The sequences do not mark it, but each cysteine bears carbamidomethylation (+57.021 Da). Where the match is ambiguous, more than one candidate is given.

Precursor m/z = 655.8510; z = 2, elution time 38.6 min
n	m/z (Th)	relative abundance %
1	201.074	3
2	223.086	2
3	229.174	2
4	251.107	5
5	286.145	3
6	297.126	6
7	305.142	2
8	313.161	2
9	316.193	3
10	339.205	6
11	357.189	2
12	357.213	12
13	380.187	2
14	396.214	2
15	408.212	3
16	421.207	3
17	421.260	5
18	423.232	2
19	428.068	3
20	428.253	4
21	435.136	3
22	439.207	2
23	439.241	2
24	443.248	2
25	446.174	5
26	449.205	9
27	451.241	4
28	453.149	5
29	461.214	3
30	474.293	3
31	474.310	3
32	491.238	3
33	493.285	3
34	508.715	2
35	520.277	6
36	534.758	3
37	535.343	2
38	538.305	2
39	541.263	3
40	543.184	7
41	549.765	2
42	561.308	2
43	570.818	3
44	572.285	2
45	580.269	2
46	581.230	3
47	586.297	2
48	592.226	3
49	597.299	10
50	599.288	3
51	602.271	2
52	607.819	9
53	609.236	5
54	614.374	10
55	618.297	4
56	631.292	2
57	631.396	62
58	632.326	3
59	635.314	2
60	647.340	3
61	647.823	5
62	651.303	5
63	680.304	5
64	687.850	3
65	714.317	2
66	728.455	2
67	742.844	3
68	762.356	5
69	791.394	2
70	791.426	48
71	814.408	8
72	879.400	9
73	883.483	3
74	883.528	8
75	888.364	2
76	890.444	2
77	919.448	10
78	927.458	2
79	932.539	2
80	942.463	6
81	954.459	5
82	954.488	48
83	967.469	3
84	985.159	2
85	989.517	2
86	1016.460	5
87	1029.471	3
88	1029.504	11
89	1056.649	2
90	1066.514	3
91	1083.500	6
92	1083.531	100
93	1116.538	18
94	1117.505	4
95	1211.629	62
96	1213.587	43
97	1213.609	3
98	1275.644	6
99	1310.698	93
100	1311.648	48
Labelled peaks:
y3 +VFR	421.260
y5 +PL	631.396
y6 +C	791.426
y6^2+	396.214
y7 +Y	954.488
y8 +E	1083.531
y9 +K	1211.629
b3 +VKE	357.213
b4 +Y	520.277
b5 +C	680.304
b7 +PL	890.444
b8 +V	989.517
y5-NH3	614.374
y8-NH3	1066.514
b3-H2O	339.205
precursor-NH3^2+	647.340
precursor	1310.698
internal KEY	421.207
Assignment: VKEYCPLVFR
Reliability: 99%
Modifications: only the fixed ones; Molecular formula: C61H95N15O15S; Precursor mass error: +1.7 ppm; Neutral mass: 1309.687 Da; Residues the ladder does not order: P6-L7, F9-R10

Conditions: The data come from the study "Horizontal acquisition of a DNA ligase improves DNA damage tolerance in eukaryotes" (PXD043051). Sample source (organism): Adineta vaga. Experimental condition: material: whole animal soluble protein extract. Peptides were produced with trypsin as the protease. These spectra were measured on timsTOF Pro.